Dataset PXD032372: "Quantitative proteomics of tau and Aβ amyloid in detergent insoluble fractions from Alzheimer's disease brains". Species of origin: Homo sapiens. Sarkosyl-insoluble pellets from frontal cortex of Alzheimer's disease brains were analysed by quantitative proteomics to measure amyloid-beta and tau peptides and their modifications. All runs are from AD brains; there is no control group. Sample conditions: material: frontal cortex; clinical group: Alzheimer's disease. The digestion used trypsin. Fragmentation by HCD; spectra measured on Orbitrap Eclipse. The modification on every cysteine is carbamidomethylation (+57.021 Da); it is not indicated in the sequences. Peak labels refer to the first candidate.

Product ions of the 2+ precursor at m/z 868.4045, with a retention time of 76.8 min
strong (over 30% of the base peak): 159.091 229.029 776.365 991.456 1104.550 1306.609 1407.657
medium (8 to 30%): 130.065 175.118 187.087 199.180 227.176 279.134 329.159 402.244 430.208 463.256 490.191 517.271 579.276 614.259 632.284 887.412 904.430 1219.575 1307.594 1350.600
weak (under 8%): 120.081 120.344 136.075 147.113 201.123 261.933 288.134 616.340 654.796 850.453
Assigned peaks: y1 +R (175.118); y3 +NI (402.244); y4 +D (517.271); y5 +V (616.340); y6 +C (776.365); y7 +Q (904.430); y8 +S (991.456); y9 +I (1104.550); y10 +D (1219.575); y11 +S (1306.609); y12 +T (1407.657); b3 +AAW (329.159); b4 +T (430.208); y7-NH3 (887.412); b6-H2O (614.259); IS internal (201.123); WT internal (288.134); WTSD internal (490.191); imm(W) (159.091)
Ranking:
1. AAWTSDISQCVDNIR 99%
Modified residues: only the fixed ones
Calculated mass: 1734.7995 Da
Share of listed intensity explained: 68%
Bond coverage: 11 of 14
Source protein: Ras-specific guanine nucleotide-releasing factor 1 (RASGRF1, Q13972)
Location: 573-587
Taxon: Homo sapiens
Stretches of unproven order: A1-W3, N13-I14